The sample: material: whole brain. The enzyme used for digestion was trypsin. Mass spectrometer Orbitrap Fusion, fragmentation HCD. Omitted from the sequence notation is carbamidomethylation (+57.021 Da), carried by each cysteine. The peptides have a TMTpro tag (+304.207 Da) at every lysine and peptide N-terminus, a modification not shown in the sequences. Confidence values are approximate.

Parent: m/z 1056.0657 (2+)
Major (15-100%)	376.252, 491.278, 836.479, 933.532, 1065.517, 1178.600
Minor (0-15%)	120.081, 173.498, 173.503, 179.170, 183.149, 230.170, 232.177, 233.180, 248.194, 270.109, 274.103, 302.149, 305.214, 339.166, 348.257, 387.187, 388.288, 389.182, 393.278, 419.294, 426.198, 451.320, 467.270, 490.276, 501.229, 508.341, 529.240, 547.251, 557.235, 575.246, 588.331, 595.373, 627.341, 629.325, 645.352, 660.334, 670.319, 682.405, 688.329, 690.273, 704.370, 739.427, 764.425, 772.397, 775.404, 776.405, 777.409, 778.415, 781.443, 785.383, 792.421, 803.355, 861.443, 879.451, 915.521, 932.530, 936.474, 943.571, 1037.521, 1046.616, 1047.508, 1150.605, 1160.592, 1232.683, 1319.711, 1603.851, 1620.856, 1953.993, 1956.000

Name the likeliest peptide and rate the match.
#1 ADPGFSGELPPGSSGK	0.99

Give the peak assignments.
immonium F = 120.081, int DPG = 270.109, int SGE = 274.103, int PGF = 302.149, tag ion = 305.214, int PPGS = 339.166, a_1 = 348.257, b_1 = 376.252, int SGEL = 387.187, int PGFS = 389.182, int PPGSS = 426.198, y_1 = 451.320, b_2 = 491.278, y_2 = 508.341, int PGFSGE = 575.246, b_3 = 588.331, y_3 = 595.373, b_4-H2O = 627.341, b_4 = 645.352, y_4 = 682.405, y_5 = 739.427, a_5 = 764.425, b_5 = 792.421, y_6 = 836.479, b_6-H2O = 861.443, b_6 = 879.451, y_7-H2O = 915.521, y_7 = 933.532, b_7 = 936.474, a_8 = 1037.521, y_8 = 1046.616, b_8-H2O = 1047.508, b_8 = 1065.517, a_9 = 1150.605, b_9-H2O = 1160.592, b_9 = 1178.600, y_10 = 1232.683, y_11 = 1319.711, y_14 = 1620.856

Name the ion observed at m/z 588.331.
m/z 588.331 is b_3: the first 3 residues (ADP), charge 1+.

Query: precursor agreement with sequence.
The deviation from the calculated m/z of 1056.0669 is -1.1 ppm.

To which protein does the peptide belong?
G protein-regulated inducer of neurite outgrowth 1 (Gprin1, A0A8I6AJM0), residues 233 to 248.

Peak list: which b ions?
b1, b2, b3, b4, b5, b6, b7, b8 and b9.